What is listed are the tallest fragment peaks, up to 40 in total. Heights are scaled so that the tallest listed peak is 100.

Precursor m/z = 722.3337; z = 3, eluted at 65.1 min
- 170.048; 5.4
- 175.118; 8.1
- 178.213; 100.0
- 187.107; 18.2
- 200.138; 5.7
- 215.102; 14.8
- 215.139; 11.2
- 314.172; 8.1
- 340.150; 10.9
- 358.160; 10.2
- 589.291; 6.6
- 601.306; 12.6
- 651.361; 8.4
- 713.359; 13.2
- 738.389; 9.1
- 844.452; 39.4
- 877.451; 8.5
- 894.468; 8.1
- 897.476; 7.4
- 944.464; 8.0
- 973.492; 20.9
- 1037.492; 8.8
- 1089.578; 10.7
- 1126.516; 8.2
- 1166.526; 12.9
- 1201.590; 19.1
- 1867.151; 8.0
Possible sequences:
- DVVIQDDDVEC[Carbamidomethyl]TMVEK[GG]R (90%)
Molecular formula: C87H145N25O35S2
Mass error: +0.8 ppm
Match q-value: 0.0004
Precursor neutral mass: 2163.979 Da
Order not fixed by the main ion series: D1-V2, I4-V9, T12-K16
Assignments: 175.118 is y1; 877.451 is y6; 1037.492 is y7; 1166.526 is y8; 215.102 is b2; 314.172 is b3; 187.107 is a2

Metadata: The origin of the sample is Homo sapiens. Conditions of this sample: strain: HEK293T; material: cells; genotype: mysterin RING finger and ATPase mutant (H4014N/K2426A/K2775A) overexpression; extract: K-ε-GG ubiquitin remnant peptide enrichment. The digestion used trypsin. MS/MS on Orbitrap Fusion Lumos, fragmentation by HCD.